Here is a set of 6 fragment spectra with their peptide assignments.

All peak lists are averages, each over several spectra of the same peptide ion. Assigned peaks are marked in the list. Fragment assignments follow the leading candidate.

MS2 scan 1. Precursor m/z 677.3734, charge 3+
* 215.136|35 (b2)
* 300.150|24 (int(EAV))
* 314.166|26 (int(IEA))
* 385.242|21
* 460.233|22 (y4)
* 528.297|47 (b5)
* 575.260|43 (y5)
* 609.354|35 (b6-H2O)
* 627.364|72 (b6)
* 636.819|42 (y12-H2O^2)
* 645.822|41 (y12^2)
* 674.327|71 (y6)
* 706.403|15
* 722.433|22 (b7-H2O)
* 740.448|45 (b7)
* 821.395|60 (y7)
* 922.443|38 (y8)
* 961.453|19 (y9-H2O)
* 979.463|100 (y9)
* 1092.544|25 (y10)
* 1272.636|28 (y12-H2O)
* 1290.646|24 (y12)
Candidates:
#1 TIIEAVLPTLGTFVDDTPK	confident
Modified residues: none; Monoisotopic mass: 2029.0983 Da

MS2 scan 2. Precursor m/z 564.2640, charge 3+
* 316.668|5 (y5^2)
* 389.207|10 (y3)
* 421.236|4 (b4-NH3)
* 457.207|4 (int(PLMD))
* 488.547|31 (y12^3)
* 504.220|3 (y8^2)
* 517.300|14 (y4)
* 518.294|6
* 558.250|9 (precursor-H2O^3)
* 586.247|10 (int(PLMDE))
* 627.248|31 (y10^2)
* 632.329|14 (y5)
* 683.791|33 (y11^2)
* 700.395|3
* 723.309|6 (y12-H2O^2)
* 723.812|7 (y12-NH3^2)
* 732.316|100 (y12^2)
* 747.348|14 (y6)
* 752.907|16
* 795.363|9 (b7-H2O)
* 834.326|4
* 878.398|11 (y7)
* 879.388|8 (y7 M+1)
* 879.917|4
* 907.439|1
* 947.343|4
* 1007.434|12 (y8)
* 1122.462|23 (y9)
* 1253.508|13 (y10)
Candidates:
#1 QVPLMDEMDDKVDR	confident
Modified residues: none; Monoisotopic mass: 1689.7702 Da

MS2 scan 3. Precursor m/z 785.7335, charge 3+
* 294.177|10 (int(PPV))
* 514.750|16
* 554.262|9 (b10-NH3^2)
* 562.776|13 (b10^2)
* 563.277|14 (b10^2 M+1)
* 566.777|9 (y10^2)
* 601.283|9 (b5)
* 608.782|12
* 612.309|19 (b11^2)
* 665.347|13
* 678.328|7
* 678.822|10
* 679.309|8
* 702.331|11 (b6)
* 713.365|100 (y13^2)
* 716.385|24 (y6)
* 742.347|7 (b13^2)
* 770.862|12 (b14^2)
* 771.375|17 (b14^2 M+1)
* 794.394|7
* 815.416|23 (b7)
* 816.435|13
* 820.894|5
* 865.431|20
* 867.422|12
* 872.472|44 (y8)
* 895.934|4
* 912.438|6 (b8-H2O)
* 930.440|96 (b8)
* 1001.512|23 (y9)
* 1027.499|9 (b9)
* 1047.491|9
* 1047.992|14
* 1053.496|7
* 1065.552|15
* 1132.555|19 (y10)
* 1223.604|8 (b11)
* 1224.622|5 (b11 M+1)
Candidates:
#1 REDLSTLDPPVMEGVDELLAR	confident
Modified residues: none; Monoisotopic mass: 2354.1788 Da

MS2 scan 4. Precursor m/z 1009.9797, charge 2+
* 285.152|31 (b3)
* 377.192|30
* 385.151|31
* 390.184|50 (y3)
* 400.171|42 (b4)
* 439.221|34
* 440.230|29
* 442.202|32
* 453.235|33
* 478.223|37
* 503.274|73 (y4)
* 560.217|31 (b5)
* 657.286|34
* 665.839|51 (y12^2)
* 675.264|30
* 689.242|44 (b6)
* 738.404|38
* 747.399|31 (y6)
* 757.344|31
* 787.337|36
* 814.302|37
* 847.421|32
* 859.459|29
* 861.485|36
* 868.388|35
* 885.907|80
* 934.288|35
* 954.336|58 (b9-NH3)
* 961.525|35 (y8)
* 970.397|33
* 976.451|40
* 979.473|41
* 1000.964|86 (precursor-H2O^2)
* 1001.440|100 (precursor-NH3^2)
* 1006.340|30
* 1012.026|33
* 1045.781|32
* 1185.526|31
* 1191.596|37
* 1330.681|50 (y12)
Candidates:
#1 QGVDC[+57.0215]EPNASTIMIIQDK	fairly confident
Modified residues: carbamidomethylation on C5; Monoisotopic mass: 2017.9449 Da

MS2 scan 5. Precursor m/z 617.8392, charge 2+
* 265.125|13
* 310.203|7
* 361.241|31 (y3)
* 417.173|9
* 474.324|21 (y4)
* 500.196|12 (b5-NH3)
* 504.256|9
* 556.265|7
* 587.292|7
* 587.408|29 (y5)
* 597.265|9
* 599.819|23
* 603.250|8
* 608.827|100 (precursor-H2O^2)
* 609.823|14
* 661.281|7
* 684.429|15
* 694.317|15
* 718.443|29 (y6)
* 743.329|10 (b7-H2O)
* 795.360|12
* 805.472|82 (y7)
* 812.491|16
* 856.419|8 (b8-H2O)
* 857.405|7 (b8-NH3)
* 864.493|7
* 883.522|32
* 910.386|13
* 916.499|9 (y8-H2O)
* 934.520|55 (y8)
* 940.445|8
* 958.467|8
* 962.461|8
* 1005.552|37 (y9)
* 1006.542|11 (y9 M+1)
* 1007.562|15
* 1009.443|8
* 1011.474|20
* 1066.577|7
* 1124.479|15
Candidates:
#1 QTAESMLLTLK	confident
Modified residues: none; Monoisotopic mass: 1233.6639 Da

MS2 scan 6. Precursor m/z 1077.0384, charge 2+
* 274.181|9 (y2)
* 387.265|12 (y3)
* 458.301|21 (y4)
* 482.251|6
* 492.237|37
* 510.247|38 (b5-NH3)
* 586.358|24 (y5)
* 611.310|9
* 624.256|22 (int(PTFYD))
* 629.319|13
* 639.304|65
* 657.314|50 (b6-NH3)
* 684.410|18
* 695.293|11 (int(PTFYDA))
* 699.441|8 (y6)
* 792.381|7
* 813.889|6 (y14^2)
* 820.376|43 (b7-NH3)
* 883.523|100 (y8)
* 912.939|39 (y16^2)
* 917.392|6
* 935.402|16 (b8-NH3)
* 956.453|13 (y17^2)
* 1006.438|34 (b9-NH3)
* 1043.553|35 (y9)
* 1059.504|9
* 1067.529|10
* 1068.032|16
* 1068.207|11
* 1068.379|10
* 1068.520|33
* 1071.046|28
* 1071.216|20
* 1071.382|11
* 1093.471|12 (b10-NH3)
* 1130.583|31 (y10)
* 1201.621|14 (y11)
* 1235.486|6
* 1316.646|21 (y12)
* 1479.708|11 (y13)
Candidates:
#1 QLSPTFYDASC[+57.0215]PSLQAIVR	confident
Modified residues: carbamidomethylation on C11; Monoisotopic mass: 2152.0623 Da

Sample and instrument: This one is from Zea mays. Ions fragmented via CID.